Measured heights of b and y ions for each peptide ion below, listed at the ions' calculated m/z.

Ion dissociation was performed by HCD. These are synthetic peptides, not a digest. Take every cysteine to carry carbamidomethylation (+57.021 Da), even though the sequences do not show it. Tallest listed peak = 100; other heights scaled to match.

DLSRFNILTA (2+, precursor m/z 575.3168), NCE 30
191.103   76.0 = y2
229.118   9.0 = b2
304.187   5.0 = y3
367.185   13.0 = b6²⁺
423.727   13.0 = b7²⁺
472.251   3.0 = b4
480.269   2.0 = b8²⁺
530.793   22.0 = b9²⁺
619.320   3.0 = b5
733.363   47.0 = b6
846.447   100.0 = b7
921.515   5.0 = y8
959.531   72.0 = b8

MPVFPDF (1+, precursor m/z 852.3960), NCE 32
229.101   17.0 = b2
281.113   13.0 = y2
328.169   100.0 = b3
378.166   75.0 = y3
475.237   41.0 = b4
525.234   39.0 = y4
721.356   7.0 = y6

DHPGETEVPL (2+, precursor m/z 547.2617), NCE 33
132.102   3.0 = y1
229.155   100.0 = y2
253.093   4.0 = b2
328.223   1.0 = y3
536.210   3.0 = b5
637.258   2.0 = b6
766.300   18.0 = b7
865.369   19.0 = b8

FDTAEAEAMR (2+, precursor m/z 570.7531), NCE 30
175.119   13.0 = y1
263.103   87.0 = b2
289.142   2.0 = y5²⁺
306.159   8.0 = y2
353.663   1.0 = y6²⁺
364.150   30.0 = b3
377.197   28.0 = y3
389.182   15.0 = y7²⁺
435.187   4.0 = b4
439.705   5.0 = y8²⁺
506.239   32.0 = y4
564.230   3.0 = b5
577.276   86.0 = y5
706.319   100.0 = y6
777.356   58.0 = y7
878.404   69.0 = y8
993.431   27.0 = y9

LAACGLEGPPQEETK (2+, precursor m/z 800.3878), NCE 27
147.113   6.0 = y1
185.128   17.0 = b2
248.160   14.0 = y2
256.166   10.0 = b3
377.203   4.0 = y3
416.196   9.0 = b4
473.218   16.0 = b5
506.246   10.0 = y4
586.302   15.0 = b6
672.809   16.0 = y12²⁺
708.327   13.0 = y13²⁺
715.344   14.0 = b7
731.357   9.0 = y6
743.846   3.0 = y14²⁺
772.366   13.0 = b8
828.410   64.0 = y7
885.431   100.0 = y8
1014.474   65.0 = y9
1094.530   3.0 = b11
1127.558   12.0 = y10
1184.579   44.0 = y11
1223.573   2.0 = b12
1344.610   11.0 = y12
1352.615   4.0 = b13
1415.647   7.0 = y13
1453.663   2.0 = b14

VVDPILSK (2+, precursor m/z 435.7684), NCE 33
147.113   16.0 = y1
199.144   29.0 = b2
234.145   24.0 = y2
279.186   7.0 = y5²⁺
314.171   7.0 = b3
347.229   47.0 = y3
460.313   7.0 = y4
557.366   100.0 = y5
672.393   61.0 = y6
771.461   21.0 = y7

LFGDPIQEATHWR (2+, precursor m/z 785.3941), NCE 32
175.119   17.0 = y1
261.160   30.0 = b2
318.181   11.0 = b3
361.198   17.0 = y2
433.208   21.0 = b4
464.225   9.0 = y7²⁺
498.257   15.0 = y3
520.767   6.0 = y8²⁺
530.261   7.0 = b5
569.294   94.0 = y9²⁺
599.305   21.0 = y4
626.807   9.0 = y10²⁺
643.345   4.0 = b6
655.318   17.0 = y11²⁺
670.342   34.0 = y5
728.852   17.0 = y12²⁺
771.404   2.0 = b7
799.385   47.0 = y6
927.443   76.0 = y7
1040.527   20.0 = y8
1137.580   100.0 = y9
1252.607   2.0 = y10
1309.628   35.0 = y11
1456.697   2.0 = y12

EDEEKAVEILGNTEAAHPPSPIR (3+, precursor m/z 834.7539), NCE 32
175.119   5.0 = y1
245.077   5.0 = b2
333.700   11.0 = y6²⁺
374.119   6.0 = b3
385.256   3.0 = y3
402.230   4.0 = y7²⁺
472.288   1.0 = y4
473.267   2.0 = y9²⁺
503.162   4.0 = b4
537.788   1.0 = y10²⁺
569.341   13.0 = y5
588.312   2.0 = y11²⁺
631.257   3.0 = b5
645.333   3.0 = y12²⁺
666.393   100.0 = y6
673.844   9.0 = y13²⁺
702.294   9.0 = b6
714.846   2.0 = b13²⁺
730.386   8.0 = y14²⁺
786.928   7.0 = y15²⁺
801.362   5.0 = b7
803.452   15.0 = y7
851.450   9.0 = y16²⁺
874.489   7.0 = y8
900.984   7.0 = y17²⁺
918.934   2.0 = b17²⁺
930.405   5.0 = b8
936.502   7.0 = y18²⁺
945.526   9.0 = y9
1000.550   3.0 = y19²⁺
1043.489   5.0 = b9
1074.569   6.0 = y10
1156.573   3.0 = b10
1175.617   4.0 = y11
1289.660   3.0 = y12
1346.681   12.0 = y13
1459.765   4.0 = y14
1572.849   1.0 = y15
1699.802   2.0 = b16